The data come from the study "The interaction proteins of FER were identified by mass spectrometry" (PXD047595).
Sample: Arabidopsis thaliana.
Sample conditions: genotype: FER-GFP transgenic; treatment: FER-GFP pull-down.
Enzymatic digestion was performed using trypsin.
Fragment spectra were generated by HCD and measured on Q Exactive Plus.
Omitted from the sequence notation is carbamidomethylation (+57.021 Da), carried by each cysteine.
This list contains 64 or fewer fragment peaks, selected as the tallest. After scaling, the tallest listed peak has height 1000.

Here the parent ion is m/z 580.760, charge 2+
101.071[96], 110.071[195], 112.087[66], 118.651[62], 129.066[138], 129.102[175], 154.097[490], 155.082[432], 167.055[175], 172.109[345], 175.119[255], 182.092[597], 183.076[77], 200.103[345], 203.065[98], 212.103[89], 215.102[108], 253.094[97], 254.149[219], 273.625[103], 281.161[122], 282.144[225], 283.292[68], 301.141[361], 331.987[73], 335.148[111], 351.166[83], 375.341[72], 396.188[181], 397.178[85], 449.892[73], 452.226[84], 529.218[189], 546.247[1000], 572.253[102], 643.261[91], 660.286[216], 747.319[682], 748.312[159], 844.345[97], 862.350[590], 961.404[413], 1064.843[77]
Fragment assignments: 101.071 -> a1 | 112.087 -> imm. R-NH3 | 172.109 -> a2 | 175.119 -> y1 | 182.092 -> b2-H2O | 183.076 -> b2-NH3 | 200.103 -> b2 | 203.065 -> DS internal | 212.103 -> NP internal | 215.102 -> VD internal | 281.161 -> b3-H2O | 282.144 -> b3-NH3 | 335.148 -> y2 | 396.188 -> b4-H2O | 397.178 -> b4-NH3 | 529.218 -> y4-NH3 | 546.247 -> y4 | 572.253 -> parent-NH3++ | 643.261 -> y5-NH3 | 660.286 -> y5 | 747.319 -> y6 | 844.345 -> y7-H2O | 862.350 -> y7 | 961.404 -> y8
Candidate peptides:
1) QAVDSNPNCR (near certain)
Modifications: only the fixed ones
Bond coverage: 7 of 9
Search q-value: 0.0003
Source protein: Peroxidase 45 (PER45, Q96522)
Taxon: Arabidopsis thaliana
Neutral mass: 1159.505 Da
Order not fixed by the main ion series: Q1-A2, P7-N8